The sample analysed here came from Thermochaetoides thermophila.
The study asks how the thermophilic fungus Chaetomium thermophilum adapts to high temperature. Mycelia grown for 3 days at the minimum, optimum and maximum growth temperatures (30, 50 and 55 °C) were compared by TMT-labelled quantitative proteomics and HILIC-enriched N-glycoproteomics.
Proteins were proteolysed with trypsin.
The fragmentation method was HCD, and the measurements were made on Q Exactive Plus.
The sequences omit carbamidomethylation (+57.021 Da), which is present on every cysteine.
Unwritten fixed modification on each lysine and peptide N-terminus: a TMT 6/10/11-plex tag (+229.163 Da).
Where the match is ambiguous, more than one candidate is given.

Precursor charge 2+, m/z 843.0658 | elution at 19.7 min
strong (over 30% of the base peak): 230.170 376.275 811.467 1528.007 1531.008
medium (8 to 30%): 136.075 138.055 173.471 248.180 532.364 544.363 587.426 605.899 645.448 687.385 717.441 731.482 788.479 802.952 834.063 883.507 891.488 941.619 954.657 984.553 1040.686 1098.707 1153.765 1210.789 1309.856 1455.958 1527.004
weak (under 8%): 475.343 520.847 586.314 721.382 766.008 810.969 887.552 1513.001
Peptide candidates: {"KGSPLVIGVK": 0.99}
PTMs: only the fixed ones
Calculated mass: 1684.1220 Da
Intensity explained: 45%
Cleavages seen: 7 of 9
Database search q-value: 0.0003
From protein: glutamine--fructose-6-phosphate transaminase (isomerizing) (CTHT_0003740, G0RZP9)
Protein positions: 242-251
Organism: Chaetomium thermophilum
Precursor neutral mass: 1684.117 Da
Order not fixed by the main ion series: G2-S3, P4-L5
Peak annotations: 376.28 is y1 +K | 475.34 is y2 +V | 532.36 is y3 +G | 645.45 is y4 +I | 954.66 is y7 +PLV | 1098.71 is y9 +GS | 587.43 is b1 +K | 731.48 is b3 +GS | 941.62 is b5 +PL | 1040.69 is b6 +V | 520.85 is b6^2+ | 1153.77 is b7 +I | 1210.79 is b8 +G | 605.90 is b8^2+ | 1309.86 is b9 +V | 834.06 is p-18^2+ | 230.17 is intact tag